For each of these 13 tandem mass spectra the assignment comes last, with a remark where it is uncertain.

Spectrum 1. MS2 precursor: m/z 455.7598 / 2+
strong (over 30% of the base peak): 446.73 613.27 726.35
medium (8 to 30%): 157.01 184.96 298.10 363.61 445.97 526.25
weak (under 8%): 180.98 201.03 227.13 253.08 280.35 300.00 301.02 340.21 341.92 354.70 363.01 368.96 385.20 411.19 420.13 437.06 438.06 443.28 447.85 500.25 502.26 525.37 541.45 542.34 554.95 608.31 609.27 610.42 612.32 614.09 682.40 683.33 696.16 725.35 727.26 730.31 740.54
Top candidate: ALLSDMVR[+6.0201] (0.99)
Theoretical neutral mass: 909.5049 Da
Error: +0.1 ppm
Protein's organism: Homo sapiens
Peaks accounted for: 180.98 y1; 411.19 y3; 526.25 y4; 613.27 y5; 726.35 y6; 363.61 y6^2+; 184.96 b2; 298.10 b3; 385.20 b4; 500.25 b5; 730.31 b7; 157.01 a2; 446.73 precursor-18^2+; 614.09 y5 13C; 727.26 y6 13C

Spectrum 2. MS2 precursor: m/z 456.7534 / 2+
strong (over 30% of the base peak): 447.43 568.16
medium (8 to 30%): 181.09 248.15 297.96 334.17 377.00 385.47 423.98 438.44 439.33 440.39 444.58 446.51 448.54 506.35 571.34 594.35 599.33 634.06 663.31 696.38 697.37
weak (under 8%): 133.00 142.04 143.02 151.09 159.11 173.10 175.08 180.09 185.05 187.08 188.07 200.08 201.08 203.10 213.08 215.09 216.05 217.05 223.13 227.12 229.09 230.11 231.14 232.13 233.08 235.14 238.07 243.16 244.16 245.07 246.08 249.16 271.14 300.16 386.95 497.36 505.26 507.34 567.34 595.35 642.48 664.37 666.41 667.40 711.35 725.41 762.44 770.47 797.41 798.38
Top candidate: AAQAPHWK[+4.0251] (0.90)
Theoretical neutral mass: 911.4915 Da
Error: +0.8 ppm
Protein's organism: Homo sapiens
Peaks accounted for: 571.34 y4; 642.48 y5; 770.47 y6; 271.14 b3; 762.44 b7; 447.43 precursor-18^2+

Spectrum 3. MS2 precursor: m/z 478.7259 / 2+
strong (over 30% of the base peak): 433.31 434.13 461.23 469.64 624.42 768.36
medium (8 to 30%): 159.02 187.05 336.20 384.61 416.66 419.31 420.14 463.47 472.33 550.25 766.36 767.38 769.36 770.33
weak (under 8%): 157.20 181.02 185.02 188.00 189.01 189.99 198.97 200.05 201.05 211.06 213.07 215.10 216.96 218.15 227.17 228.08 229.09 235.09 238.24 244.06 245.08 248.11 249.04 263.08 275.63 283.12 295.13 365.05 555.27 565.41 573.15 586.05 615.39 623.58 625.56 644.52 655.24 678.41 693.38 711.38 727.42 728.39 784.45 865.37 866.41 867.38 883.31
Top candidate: none found

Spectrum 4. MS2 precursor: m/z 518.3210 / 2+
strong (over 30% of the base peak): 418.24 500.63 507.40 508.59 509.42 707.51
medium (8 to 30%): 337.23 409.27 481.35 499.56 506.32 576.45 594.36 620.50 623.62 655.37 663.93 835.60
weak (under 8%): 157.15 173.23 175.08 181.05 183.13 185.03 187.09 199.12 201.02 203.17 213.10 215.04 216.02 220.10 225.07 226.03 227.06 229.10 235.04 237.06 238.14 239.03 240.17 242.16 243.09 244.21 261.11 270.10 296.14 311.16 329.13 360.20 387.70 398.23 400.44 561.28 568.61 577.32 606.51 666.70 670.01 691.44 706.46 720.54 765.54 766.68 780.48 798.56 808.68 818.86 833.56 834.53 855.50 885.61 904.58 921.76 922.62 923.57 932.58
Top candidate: LSQSLGLVSK[+4.0251] (0.99)
Theoretical neutral mass: 1034.6274 Da
Error: +0.1 ppm
Protein's organism: Homo sapiens
Peaks accounted for: 238.14 y2; 337.23 y3; 507.40 y5; 620.50 y6; 707.51 y7; 835.60 y8; 418.24 y8^2+; 922.62 y9; 201.02 b2; 329.13 b3; 798.56 b8; 885.61 b9; 409.27 y8-18^2+; 311.16 b3-18; 398.23 b4-18; 780.48 b8-18; 173.23 a2; 509.42 precursor-18^2+; 923.57 y9 13C

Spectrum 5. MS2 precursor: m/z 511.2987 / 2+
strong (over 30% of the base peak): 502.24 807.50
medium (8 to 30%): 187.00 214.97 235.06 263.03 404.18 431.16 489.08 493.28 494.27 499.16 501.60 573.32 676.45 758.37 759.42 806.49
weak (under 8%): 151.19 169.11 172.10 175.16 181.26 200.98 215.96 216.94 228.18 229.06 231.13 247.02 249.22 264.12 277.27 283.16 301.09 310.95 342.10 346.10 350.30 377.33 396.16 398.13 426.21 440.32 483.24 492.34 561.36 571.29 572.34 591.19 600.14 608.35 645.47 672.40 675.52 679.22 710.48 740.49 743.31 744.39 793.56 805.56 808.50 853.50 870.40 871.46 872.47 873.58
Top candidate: DVMDALILK[+4.0251] (0.99)
Theoretical neutral mass: 1020.5827 Da
Error: +0.1 ppm
Protein's organism: Homo sapiens
Peaks accounted for: 377.33 y3; 561.36 y5; 676.45 y6; 807.50 y7; 404.18 y7^2+; 214.97 b2; 346.10 b3; 758.37 b7; 871.46 b8; 187.00 a2; 502.24 precursor-18^2+; 808.50 y7 13C; 872.47 b8 13C

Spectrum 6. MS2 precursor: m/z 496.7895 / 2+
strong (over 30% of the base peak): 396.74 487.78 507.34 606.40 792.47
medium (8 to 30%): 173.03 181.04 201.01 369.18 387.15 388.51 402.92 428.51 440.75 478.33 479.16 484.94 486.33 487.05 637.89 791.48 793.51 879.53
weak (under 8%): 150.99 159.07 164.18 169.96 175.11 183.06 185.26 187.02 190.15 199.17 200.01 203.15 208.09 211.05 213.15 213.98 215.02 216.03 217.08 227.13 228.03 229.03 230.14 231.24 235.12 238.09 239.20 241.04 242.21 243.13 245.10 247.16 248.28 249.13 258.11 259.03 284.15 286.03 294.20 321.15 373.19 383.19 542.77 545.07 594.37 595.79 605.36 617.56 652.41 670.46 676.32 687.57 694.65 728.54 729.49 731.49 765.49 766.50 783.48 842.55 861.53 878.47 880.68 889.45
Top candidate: ISWVGEAVK[+4.0251] (0.99)
Theoretical neutral mass: 991.5640 Da
Error: +0.4 ppm
Protein's organism: Homo sapiens
Peaks accounted for: 321.15 y3; 507.34 y5; 606.40 y6; 792.47 y7; 396.74 y7^2+; 879.53 y8; 201.01 b2; 387.15 b3; 486.33 b4; 842.55 b8; 861.53 y8-18; 369.18 b3-18; 173.03 a2; 487.78 precursor-18^2+; 159.07 Imm-W; 793.51 y7 13C; 880.68 y8 13C

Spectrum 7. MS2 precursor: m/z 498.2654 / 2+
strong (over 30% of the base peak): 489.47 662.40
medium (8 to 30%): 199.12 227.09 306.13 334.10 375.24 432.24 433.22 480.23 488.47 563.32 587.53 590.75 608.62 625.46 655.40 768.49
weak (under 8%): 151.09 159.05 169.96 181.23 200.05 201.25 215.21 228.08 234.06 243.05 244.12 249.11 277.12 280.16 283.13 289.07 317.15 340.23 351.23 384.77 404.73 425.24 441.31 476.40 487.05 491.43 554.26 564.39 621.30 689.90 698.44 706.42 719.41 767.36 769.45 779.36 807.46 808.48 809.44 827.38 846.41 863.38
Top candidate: WFVMGPPR[+6.0201] (0.99)
Theoretical neutral mass: 994.5154 Da
Error: +0.8 ppm
Protein's organism: Homo sapiens
Peaks accounted for: 375.24 y3; 432.24 y4; 563.32 y5; 662.40 y6; 334.10 b2; 433.22 b3; 621.30 b5; 317.15 b2-17; 306.13 a2; 489.47 precursor-18^2+

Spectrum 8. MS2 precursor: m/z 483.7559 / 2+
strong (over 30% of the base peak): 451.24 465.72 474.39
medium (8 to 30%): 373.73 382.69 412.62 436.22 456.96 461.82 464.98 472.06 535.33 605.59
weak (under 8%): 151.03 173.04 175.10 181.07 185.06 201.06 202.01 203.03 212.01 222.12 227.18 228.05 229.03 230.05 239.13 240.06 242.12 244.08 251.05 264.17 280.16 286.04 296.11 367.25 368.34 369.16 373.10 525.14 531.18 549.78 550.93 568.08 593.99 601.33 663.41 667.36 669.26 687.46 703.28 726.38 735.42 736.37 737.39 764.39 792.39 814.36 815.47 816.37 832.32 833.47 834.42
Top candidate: DSTQVGDLK[+4.0251] (0.99)
Theoretical neutral mass: 965.4967 Da
Error: +0.5 ppm
Protein's organism: Homo sapiens
Peaks accounted for: 264.17 y2; 436.22 y4; 535.33 y5; 663.41 y6; 764.39 y7; 382.69 y7^2+; 203.03 b2; 531.18 b5; 703.28 b7; 816.37 b8; 373.73 y7-18^2+; 834.42 y8-17; 286.04 b3-18; 474.39 precursor-18^2+

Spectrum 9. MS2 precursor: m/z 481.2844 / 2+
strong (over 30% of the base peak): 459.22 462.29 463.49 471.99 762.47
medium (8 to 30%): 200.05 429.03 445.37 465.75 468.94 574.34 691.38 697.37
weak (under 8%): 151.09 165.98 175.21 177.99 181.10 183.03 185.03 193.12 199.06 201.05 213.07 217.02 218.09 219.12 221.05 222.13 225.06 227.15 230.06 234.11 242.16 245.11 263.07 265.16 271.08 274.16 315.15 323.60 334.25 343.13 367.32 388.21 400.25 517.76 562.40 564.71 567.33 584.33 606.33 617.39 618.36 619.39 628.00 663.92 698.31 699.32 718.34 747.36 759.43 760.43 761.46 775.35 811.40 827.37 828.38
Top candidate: AQAELNALK[+4.0251] (0.99)
Theoretical neutral mass: 960.5542 Da
Error: +0.0 ppm
Protein's organism: Homo sapiens
Peaks accounted for: 151.09 y1; 562.40 y5; 691.38 y6; 762.47 y7; 200.05 b2; 271.08 b3; 400.25 b4; 811.40 b8; 183.03 b2-17; 471.99 precursor-18^2+

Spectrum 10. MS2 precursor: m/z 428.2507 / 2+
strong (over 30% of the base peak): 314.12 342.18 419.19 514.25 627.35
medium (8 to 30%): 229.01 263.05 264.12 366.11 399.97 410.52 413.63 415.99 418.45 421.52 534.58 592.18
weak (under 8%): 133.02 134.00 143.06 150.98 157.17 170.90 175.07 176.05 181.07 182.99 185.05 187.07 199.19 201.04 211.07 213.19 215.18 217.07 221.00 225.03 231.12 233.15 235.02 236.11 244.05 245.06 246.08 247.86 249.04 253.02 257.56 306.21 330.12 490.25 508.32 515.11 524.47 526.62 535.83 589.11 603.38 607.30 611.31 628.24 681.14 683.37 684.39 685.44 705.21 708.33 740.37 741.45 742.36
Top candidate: FTVPM[+15.9949]LK[+4.0251] (0.70); or LDLPIER (0.05)
More than one peptide fits the precursor and some of the fragments.
Peaks accounted for for the first candidate: 264.12 y2; 508.32 y4; 607.30 y5; 249.04 b2; 592.18 b5; 705.21 b6; 490.25 y4-18; 330.12 b3-18; 419.19 precursor-18^2+

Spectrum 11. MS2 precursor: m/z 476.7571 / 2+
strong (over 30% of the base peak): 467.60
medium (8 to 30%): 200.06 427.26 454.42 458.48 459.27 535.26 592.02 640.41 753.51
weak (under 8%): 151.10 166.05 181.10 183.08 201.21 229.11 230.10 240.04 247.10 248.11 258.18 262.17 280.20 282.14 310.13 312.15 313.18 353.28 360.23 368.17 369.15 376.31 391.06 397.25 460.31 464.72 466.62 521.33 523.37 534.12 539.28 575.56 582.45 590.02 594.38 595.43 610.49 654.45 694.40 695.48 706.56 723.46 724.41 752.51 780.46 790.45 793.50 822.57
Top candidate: AQLTEQMK[+4.0251] (0.98)
Theoretical neutral mass: 951.4997 Da
Error: -0.1 ppm
Peaks accounted for: 151.10 y1; 282.14 y2; 539.28 y4; 640.41 y5; 753.51 y6; 200.06 b2; 313.18 b3; 183.08 b2-17; 397.25 b4-17; 467.60 precursor-18^2+

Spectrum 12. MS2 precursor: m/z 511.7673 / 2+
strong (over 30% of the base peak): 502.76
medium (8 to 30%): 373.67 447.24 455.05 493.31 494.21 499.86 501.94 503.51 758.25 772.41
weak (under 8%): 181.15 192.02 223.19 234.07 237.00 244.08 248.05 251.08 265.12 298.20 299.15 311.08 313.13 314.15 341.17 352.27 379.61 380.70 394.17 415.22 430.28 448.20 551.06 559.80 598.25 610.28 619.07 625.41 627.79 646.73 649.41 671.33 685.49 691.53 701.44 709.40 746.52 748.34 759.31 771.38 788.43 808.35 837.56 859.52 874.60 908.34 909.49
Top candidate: IHTPMEYK[+4.0251] (0.95)
Theoretical neutral mass: 1021.5205 Da
Error: -0.4 ppm
Protein's organism: Homo sapiens
Peaks accounted for: 314.15 y2; 671.33 y5; 772.41 y6; 455.05 y7^2+; 251.08 b2; 352.27 b3; 709.40 b6; 223.19 a2; 502.76 precursor-18^2+

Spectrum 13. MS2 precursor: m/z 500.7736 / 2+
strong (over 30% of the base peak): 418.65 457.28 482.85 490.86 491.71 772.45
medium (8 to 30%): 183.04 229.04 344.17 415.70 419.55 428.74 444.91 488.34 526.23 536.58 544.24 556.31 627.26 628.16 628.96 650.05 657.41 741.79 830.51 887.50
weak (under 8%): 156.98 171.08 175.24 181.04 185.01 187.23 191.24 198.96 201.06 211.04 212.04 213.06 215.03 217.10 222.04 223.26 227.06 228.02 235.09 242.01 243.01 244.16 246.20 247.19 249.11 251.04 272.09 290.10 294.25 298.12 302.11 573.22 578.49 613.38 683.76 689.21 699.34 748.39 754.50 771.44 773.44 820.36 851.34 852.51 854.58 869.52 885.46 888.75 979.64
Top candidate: LDDTVYLR[+6.0201] (0.99)
Theoretical neutral mass: 999.5332 Da
Error: -0.6 ppm
Protein's organism: Homo sapiens
Peaks accounted for: 181.04 y1; 294.25 y2; 457.28 y3; 556.31 y4; 657.41 y5; 772.45 y6; 887.50 y7; 229.04 b2; 344.17 b3; 544.24 b5; 820.36 b7; 754.50 y6-18; 869.52 y7-18; 526.23 b5-18; 201.06 a2; 491.71 precursor-18^2+; 773.44 y6 13C

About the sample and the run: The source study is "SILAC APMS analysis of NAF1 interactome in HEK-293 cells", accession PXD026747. The sample under study is from Homo sapiens. Affinity purification of GFP-tagged H/ACA RNP proteins (NAF1, NHP2, GAR1) from inducible HEK293 cells with SILAC labelling against control cells without the tagged protein. The aim is to map the interactome and the assembly intermediates of box H/ACA RNPs. The sample: strain: Flp-In T-REx 293; material: cells; time: 3 h induction. Proteins were digested with trypsin. The instrument in this experiment was LTQ Orbitrap Elite. Fragment m/z values are accurate only to about 0.5.